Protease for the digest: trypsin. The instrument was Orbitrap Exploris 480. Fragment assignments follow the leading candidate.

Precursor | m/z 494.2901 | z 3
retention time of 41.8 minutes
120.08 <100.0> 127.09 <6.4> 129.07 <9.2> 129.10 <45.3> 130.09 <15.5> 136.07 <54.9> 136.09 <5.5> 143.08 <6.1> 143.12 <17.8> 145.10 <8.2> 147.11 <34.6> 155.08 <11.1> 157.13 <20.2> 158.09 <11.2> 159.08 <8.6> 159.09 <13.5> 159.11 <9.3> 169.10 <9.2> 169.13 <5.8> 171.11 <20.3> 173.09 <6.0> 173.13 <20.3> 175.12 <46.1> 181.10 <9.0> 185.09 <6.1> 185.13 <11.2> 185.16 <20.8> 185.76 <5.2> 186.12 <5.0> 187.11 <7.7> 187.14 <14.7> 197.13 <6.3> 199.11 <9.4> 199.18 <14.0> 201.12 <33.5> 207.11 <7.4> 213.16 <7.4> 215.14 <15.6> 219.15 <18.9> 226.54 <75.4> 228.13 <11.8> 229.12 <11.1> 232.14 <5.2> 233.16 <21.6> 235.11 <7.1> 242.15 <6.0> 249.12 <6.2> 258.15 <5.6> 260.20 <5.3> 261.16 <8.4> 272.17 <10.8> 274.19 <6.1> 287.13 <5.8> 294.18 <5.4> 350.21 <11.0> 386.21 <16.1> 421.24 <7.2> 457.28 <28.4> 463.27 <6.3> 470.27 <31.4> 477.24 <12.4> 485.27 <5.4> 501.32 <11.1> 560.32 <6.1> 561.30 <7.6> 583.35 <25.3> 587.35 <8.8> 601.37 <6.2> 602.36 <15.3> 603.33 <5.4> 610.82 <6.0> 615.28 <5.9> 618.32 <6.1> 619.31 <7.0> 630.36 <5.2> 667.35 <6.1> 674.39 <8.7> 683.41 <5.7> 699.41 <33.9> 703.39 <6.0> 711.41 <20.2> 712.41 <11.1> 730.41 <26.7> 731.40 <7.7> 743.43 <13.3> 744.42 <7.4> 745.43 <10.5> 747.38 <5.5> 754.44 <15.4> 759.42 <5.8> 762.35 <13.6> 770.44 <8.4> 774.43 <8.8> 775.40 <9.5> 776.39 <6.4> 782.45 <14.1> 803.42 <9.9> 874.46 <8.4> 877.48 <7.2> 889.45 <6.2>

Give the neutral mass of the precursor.
Take the m/z, subtract 1.00728, multiply what remains by 3, and you get 1479.848 Da.

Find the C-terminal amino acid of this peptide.
Residue: arginine (R).

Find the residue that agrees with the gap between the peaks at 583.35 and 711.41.
The gap equals 128.06 and corresponds to glutamine (Q), which has a residue mass of 128.06.

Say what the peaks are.
175.12 = y1+, 501.32 = y4+, 602.36 = y5+, 699.41 = y6+, 350.21 = y6++, 770.44 = y7+, 470.27 = b4+, 583.35 = b5+, 711.41 = b6+, 782.45 = b7+, 158.09 = y1-NH3+, 683.41 = a6+

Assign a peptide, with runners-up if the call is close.
RALELQAPTVVQR
Reliability: high, 99%

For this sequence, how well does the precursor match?
Theoretical m/z = 494.2913, thus error = -2.5 ppm.

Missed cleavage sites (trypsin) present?
Yes, 1: after R1.

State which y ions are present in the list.
y1, y4, y5, y6 and y7.

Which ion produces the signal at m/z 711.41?
Identity of m/z 711.41: b6+ - the first 6 residues (RALELQ), charge 1+.